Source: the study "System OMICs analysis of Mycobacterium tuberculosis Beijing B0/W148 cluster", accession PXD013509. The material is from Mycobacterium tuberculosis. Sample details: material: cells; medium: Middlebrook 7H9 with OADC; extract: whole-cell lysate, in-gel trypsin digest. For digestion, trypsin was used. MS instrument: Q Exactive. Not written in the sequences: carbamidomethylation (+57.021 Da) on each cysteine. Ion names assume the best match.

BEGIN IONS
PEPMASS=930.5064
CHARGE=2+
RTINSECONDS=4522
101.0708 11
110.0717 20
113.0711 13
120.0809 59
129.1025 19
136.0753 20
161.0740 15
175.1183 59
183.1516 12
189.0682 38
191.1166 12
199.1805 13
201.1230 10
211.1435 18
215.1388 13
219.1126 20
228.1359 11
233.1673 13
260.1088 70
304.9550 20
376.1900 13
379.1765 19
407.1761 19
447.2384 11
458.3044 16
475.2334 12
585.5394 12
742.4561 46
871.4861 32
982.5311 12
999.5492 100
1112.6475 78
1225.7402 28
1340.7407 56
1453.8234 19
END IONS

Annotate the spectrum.
175.1183,y_1 +R
458.3044,y_4 +GLI
742.4561,y_7 +GNL
871.4861,y_8 +E
999.5492,y_9 +Q
1112.6475,y_10 +I
1225.7402,y_11 +L
1340.7407,y_12 +D
1453.8234,y_13 +L
189.0682,b_2 +GM
260.1088,b_3 +A
407.1761,b_4 +F
982.5311,y_9-NH3
161.0740,a_2
379.1765,a_4
191.1166,int(AF-CO)
219.1126,int(AF)
101.0708,Imm-Q
120.0809,Imm-F

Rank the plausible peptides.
{"GMAFLDLIQEGNLGLIR": 0.99}

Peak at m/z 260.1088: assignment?
The ion observed at m/z 260.1088 is b_3. It represents the first 3 residues (GMA), charge 1+.

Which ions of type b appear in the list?
b2, b3 and b4.